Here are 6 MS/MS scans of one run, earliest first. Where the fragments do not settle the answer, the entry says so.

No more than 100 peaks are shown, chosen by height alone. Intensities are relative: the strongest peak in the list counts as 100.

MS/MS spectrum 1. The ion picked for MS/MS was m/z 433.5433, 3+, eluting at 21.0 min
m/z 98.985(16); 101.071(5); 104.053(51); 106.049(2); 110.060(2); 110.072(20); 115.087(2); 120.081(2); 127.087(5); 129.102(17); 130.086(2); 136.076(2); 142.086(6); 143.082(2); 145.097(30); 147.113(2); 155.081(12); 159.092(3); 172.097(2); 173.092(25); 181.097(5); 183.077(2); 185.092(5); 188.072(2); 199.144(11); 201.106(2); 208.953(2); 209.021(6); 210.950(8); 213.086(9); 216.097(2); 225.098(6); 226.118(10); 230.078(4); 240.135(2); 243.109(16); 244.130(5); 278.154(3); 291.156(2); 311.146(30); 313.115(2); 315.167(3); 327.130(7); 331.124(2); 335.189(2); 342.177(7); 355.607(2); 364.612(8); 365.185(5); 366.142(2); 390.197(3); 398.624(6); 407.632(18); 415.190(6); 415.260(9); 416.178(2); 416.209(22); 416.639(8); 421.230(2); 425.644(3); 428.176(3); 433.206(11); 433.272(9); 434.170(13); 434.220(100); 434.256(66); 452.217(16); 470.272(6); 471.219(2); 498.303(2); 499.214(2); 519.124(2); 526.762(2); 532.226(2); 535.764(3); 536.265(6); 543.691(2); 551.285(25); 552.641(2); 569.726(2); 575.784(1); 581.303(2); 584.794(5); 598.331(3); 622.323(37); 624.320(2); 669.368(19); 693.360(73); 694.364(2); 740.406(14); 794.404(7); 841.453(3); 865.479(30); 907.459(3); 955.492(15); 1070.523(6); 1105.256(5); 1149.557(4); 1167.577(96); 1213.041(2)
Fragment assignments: Q immonium = 101.07, M immonium = 104.05, H immonium = 110.07, a2 = 201.11, y2-H2O = 225.10, int(TAA-H2O) = 226.12, y2 = 243.11, int(TAA) = 244.13, y5-NH3++ = 291.16, int(DNT-H2O) = 313.12, int(PDN) = 327.13, int(DNT) = 331.12, y6++ = 335.19, y3 = 342.18, y8++ = 421.23, int(PDNT) = 428.18, y4 = 470.27, int(PDNTA) = 499.21, y10-H2O++ = 526.76, y10++ = 535.76, y11-NH3++ = 575.78, y5-NH3 = 581.30, y5 = 598.33, y6 = 669.37, y7 = 740.41, y8 = 841.45, y9 = 955.49, y10 = 1070.52, y11-H2O = 1149.56, y11 = 1167.58
Leading candidate: MPDNTAAQKVSH, 0.99
Formula: C53H87N17O19S
Bond coverage: 10 of 11
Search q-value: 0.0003

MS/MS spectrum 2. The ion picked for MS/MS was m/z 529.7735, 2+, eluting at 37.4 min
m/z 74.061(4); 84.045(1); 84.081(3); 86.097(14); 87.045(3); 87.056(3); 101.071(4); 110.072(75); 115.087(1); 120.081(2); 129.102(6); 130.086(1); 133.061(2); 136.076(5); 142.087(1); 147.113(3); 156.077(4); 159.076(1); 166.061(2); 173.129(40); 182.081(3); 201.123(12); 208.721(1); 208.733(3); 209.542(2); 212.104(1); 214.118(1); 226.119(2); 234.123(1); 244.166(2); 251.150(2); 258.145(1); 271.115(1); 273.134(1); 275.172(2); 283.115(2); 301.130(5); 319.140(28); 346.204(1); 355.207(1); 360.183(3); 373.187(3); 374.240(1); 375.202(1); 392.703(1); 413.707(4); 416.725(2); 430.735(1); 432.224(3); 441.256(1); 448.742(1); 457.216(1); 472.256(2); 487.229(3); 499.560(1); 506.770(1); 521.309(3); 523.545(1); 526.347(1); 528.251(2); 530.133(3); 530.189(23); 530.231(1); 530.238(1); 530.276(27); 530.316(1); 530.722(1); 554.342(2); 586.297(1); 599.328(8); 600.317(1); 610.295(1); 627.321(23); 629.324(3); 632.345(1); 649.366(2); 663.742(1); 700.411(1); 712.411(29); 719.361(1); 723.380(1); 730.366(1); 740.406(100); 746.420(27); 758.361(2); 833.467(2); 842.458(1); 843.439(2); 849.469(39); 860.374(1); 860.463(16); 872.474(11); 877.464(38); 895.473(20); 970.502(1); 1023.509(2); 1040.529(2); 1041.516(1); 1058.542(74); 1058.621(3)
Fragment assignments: E-H2O immonium = 84.05, L/I immonium = 86.10, N immonium = 87.06, H immonium = 110.07, Y immonium = 136.08, a2 = 159.08, y1 = 182.08, int(IH) = 251.15, y2-H2O = 301.13, y2 = 319.14, y3 = 432.22, int(NRAV) = 441.26, b4 = 457.22, a6 = 599.33, b6-NH3 = 610.30, b6 = 627.32, a7 = 712.41, b7-NH3 = 723.38, b7 = 740.41, a8 = 849.47, y7 = 872.47, b8 = 877.46, precursor = 1058.54
Leading candidate: GENRAVIHY, 0.99
Formula: C46H71N15O14
Bond coverage: 5 of 8
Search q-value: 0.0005

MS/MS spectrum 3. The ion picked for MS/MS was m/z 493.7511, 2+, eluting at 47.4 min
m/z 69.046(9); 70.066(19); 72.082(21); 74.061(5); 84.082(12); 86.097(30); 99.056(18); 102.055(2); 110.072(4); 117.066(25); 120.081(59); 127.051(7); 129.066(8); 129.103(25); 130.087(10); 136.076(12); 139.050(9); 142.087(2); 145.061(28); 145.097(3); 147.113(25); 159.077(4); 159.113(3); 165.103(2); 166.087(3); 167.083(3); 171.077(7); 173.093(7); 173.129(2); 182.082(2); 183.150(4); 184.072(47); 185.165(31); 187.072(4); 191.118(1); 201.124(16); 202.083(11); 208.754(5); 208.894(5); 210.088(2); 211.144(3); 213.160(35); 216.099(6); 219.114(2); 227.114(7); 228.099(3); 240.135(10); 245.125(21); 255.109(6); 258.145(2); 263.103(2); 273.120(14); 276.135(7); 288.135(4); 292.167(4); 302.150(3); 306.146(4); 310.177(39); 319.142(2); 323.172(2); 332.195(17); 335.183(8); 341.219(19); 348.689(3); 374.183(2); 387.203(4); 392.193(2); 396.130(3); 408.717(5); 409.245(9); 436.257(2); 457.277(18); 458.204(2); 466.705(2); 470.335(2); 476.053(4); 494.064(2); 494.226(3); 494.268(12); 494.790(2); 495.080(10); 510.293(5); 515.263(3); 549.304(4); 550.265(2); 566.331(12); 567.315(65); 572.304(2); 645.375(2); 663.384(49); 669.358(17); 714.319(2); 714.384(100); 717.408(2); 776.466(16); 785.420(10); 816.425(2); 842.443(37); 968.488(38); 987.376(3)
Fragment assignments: V immonium = 72.08, T immonium = 74.06, K-NH3 immonium = 84.08, a2 = 117.07, F immonium = 120.08, b2-H2O = 127.05, int(GA) = 129.07, y1-H2O = 129.10, y1-NH3 = 130.09, Y immonium = 136.08, b2 = 145.06, y1 = 147.11, int(GT) = 159.08, int(TV-CO) = 173.13, b3-H2O = 184.07, int(AF-CO) = 191.12, int(TV) = 201.12, b3 = 202.08, int(SGA) = 216.10, int(AF) = 219.11, int(GTV-H2O) = 240.14, a4 = 245.13, b4-H2O = 255.11, int(GTV) = 258.15, b4 = 273.12, int(GAF) = 276.14, int(FGT-H2O) = 288.14, y2-H2O = 292.17, int(FGT) = 306.15, y2 = 310.18, y6-H2O++ = 348.69, y3 = 409.25, y4 = 510.29, y5-H2O = 549.30, y5 = 567.32, y6 = 714.38, y7 = 785.42, y8 = 842.44
Leading candidate: GSGAFGTVYK, 0.99
Formula: C45H67N11O14
Bond coverage: 8 of 9
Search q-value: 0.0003

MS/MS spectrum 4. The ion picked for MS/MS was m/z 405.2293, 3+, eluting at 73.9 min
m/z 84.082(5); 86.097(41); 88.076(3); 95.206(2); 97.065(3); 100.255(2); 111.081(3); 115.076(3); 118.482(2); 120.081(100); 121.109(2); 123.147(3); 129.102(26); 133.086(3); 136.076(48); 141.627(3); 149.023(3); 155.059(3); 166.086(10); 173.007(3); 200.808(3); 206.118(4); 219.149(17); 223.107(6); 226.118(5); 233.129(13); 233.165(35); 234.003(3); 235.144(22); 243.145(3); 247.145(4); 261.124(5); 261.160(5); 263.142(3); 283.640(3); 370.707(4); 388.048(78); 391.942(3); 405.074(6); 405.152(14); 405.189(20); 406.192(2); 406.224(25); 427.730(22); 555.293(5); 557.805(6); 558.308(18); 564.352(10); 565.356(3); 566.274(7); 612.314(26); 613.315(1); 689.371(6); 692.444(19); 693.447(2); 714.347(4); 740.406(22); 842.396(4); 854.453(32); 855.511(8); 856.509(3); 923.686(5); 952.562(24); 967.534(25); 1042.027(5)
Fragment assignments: K-NH3 immonium = 84.08, L/I immonium = 86.10, F immonium = 120.08, y1 = 166.09, a2 = 219.15, y2 = 223.11, int(FI-CO) = 233.17, int(NK) = 243.15, b2 = 247.15, int(FI) = 261.16, y7++ = 370.71, y8++ = 427.73, y5 = 555.29, y10++ = 557.81, y6 = 612.31, y6 isotope = 613.32, y7 = 740.41, y8 = 854.45, y9 = 967.53
Leading candidate: VFINKGKGFGF, 0.99
Formula: C60H88N14O13
Bond coverage: 8 of 10
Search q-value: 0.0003

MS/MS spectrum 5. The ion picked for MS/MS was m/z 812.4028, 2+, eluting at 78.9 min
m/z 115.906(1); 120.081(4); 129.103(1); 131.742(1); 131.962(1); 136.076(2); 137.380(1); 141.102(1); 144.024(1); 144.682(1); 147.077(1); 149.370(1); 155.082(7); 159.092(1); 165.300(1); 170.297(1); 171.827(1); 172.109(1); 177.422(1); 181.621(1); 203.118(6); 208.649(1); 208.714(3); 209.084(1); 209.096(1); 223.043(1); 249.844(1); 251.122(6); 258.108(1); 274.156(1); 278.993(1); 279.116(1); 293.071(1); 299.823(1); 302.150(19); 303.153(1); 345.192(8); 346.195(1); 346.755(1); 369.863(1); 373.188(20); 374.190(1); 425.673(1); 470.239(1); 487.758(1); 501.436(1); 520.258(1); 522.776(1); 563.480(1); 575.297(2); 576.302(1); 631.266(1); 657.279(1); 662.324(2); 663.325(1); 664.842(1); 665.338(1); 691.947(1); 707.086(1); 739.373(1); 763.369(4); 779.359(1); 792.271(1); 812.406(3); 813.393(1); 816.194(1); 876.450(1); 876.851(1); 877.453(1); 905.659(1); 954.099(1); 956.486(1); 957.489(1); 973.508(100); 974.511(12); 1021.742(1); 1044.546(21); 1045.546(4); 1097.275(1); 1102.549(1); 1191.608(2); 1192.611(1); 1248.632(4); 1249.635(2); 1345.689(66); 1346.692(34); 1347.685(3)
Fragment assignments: F immonium = 120.08, y1 = 147.08, int(PG) = 155.08, a2 = 251.12, y2-NH3 = 258.11, b2 = 279.12, int(PGF) = 302.15, int(PGF) isotope = 303.15, y7-H2O++ = 373.19, int(PGFAP) = 470.24, y10++ = 522.78, y5 = 575.30, y5 isotope = 576.30, y6 = 662.32, y6 isotope = 663.33, b14++ = 739.37, y7 = 763.37, precursor++ = 812.41, y8 = 876.45, y8 isotope = 877.45, y9-NH3 = 956.49, y9-NH3 isotope = 957.49, y9 = 973.51, y9 isotope = 974.51, y10 = 1044.55, y10 isotope = 1045.55, y11 = 1191.61, y11 isotope = 1192.61, y12 = 1248.63, y12 isotope = 1249.64, y13 = 1345.69, y13 isotope = 1346.69, y13 2nd isotope = 1347.69
Leading candidate: FMPGFAPLTSRGSQQ, 0.99
Formula: C72H110N20O21S
Bond coverage: 10 of 14
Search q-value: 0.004

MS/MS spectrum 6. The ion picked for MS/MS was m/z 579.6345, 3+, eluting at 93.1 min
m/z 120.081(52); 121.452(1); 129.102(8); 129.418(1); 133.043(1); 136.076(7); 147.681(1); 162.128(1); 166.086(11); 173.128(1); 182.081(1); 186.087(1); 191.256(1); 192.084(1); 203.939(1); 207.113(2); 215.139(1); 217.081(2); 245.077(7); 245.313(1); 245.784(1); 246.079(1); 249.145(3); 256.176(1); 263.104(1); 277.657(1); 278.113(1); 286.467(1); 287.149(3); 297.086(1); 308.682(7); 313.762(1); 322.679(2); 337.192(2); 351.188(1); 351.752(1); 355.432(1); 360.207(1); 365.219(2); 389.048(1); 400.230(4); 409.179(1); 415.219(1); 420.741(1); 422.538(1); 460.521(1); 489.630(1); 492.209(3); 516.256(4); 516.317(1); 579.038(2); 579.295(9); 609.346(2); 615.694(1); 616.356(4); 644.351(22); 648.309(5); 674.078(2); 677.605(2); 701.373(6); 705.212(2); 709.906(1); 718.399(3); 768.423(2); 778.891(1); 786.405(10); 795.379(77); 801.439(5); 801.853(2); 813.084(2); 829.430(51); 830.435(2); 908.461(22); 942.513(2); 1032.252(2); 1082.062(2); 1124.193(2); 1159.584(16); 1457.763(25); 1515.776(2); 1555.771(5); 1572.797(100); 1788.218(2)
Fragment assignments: b2-NH3++ = 120.08, y1 = 166.09, int(GQ) = 186.09, b5++ = 249.15, b2 = 256.18, y2-NH3 = 263.10, b6++ = 322.68, b7++ = 351.19, b4 = 400.23, b8++ = 415.22, y4 = 492.21, int(FRPD) = 516.26, a6 = 616.36, b6 = 644.35, y5 = 648.31, b7 = 701.37, b14++ = 786.41, y6 = 795.38, a8 = 801.44, b8 = 829.43, b8 isotope = 830.44, y7 = 908.46, b9 = 942.51, b13 = 1457.76
Leading candidate: VRSGPFGQIFRPDNF, 0.60; else VRSGPFGQLFRPDNF, 0.35

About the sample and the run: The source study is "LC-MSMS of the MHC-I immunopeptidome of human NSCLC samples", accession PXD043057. Sample species: Homo sapiens. The spectra come from peptides that were not subjected to protease digestion. Instrument = orbitrap.